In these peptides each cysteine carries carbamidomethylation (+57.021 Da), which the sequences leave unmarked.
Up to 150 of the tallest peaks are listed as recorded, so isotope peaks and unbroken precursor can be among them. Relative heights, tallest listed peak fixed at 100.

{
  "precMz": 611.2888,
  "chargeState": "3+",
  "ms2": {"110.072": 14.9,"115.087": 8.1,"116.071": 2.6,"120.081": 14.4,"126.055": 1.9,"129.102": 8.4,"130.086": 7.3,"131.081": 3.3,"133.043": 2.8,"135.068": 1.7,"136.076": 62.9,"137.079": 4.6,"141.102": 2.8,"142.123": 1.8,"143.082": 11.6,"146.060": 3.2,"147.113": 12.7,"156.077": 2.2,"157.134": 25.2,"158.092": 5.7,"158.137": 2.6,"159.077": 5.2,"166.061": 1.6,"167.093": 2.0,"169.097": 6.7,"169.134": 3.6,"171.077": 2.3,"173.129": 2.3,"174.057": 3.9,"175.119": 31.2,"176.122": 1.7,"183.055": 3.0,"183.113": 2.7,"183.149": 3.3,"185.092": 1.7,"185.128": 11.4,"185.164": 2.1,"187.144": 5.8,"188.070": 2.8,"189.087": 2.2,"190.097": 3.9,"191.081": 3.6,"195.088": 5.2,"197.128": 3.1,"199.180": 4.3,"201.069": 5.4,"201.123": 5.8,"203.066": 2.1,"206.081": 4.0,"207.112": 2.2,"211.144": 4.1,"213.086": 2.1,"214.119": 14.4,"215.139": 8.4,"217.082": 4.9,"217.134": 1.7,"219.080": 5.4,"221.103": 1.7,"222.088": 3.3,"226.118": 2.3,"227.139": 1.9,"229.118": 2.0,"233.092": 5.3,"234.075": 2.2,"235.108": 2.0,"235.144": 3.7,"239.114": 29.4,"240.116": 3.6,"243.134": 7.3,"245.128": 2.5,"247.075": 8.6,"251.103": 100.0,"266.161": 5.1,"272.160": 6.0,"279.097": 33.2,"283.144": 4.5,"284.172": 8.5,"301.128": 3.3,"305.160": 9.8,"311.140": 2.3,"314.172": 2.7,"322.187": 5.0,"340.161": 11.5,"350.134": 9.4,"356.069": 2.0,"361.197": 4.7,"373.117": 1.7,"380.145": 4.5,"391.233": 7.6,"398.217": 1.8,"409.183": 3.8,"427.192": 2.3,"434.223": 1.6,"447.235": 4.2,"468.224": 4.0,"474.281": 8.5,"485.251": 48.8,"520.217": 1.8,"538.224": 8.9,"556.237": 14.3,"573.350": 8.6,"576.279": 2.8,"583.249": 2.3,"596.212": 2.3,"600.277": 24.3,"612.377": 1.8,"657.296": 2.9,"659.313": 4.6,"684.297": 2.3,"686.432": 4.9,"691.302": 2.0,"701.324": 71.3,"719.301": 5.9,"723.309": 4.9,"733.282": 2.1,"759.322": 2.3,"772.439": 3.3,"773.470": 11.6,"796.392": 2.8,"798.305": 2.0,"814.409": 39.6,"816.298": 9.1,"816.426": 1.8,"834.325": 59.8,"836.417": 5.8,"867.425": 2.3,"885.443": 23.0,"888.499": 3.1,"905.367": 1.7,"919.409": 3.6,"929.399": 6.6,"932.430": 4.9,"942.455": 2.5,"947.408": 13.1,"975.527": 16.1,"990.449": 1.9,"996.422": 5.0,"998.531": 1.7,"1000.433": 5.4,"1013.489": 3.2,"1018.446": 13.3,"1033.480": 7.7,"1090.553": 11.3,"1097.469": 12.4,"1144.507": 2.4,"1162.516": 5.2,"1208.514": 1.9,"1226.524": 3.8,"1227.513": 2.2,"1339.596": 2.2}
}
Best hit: THTSEYDLAITDYFR
Confidence in the match: 0.99
Other contenders: none
PTMs: none
Formula: C82H118N20O28
Monoisotopic mass: 1830.8424 Da
Mass error: +1.2 ppm
Bonds covered: 13 of 14
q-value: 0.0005
Precursor neutral mass: 1830.845 Da
Cleavage: one end was not made by the enzyme
Ions assigned: immonium H 110.072, immonium F 120.081, immonium Y 136.076, immonium Y isotope 137.079, internal LA-CO 157.134, y1-NH3 158.092, internal LA-CO isotope 158.137, internal TS-H2O 171.077, y1 175.119, y1 isotope 176.122, internal LA 185.128, internal IT-CO 187.144, internal TS 189.087, internal IT-H2O 197.128, internal DL-CO 201.123, internal IT 215.139, internal SE 217.082, b2-H2O 221.103, internal DL 229.118, b2 239.114, b2 isotope 240.116, internal YD-CO 251.103, internal YD 279.097, internal YF-CO 283.144, y2-NH3 305.160, internal YF 311.140, y2 322.187, b3 340.161, internal SEY 380.145, b4-H2O 409.183, b4 427.192, y7-H2O^2 434.223, y3-NH3 468.224, y3 485.251, b5-H2O 538.224, b5 556.237, y4-NH3 583.249, y4 600.277, y5-NH3 684.297, a6 691.302, y5 701.324, b6 719.301, y6-H2O 796.392, y6 814.409, b7 834.325, y7 885.443, a8 919.409, b8-H2O 929.399, b8 947.408, a9 990.449, y8 998.531, b9-H2O 1000.433, b9 1018.446

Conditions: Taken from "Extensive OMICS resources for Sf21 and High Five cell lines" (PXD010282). Species in the dataset: Spodoptera frugiperda and Trichoplusia ni. Conditions of this sample: strain: Sf21; material: cells; extract: tryptic peptides, high pH reversed-phase prefractionated; method: MaxQuant Andromeda peak list, HCD FTMS. The digest was prepared with trypsin. The software merged each recognised isotope cluster into one peak at charge 1.